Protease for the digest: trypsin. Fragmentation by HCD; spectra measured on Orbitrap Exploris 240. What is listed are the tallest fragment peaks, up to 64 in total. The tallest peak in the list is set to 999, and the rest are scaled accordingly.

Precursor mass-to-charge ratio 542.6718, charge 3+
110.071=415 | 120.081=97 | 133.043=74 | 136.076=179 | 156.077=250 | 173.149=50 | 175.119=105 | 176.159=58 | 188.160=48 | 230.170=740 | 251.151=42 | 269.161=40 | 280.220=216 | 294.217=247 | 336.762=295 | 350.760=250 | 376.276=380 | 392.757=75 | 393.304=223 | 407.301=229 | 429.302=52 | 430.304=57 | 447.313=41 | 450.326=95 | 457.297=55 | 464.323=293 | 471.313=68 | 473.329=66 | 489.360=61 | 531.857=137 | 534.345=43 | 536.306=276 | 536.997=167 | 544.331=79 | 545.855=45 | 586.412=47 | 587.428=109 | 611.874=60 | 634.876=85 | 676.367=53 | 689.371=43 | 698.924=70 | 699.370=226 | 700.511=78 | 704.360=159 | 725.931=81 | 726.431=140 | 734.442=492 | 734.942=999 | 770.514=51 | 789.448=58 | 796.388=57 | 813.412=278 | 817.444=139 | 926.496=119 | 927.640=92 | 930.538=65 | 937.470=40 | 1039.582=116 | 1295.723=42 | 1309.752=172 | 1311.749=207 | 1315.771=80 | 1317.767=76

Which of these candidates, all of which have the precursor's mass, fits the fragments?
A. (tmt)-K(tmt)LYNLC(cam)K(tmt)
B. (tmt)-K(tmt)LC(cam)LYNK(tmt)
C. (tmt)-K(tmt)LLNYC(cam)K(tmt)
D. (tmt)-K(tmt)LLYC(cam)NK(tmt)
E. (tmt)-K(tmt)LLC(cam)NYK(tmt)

C = (tmt)-K(tmt)LLNYC(cam)K(tmt). The b and y ion matches total 9 for A, 7 for B, 14 for C, 9 for D and 10 for E.

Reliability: confident, 99%
Fragment matches: 133.043 [imm(C(cam))], 136.076 [imm(Y)], 230.170 [intact tag], 294.217 [b1²⁺], 350.760 [b2²⁺], 376.276 [y1], 407.301 [b3²⁺], 464.323 [b4²⁺], 536.306 [y2], 536.997 [prec-NH3³⁺], 545.855 [b5²⁺], 587.428 [b1], 699.370 [y3], 700.511 [b2], 796.388 [y4-NH3], 813.412 [y4], 926.496 [y5], 927.640 [b4], 1039.582 [y6]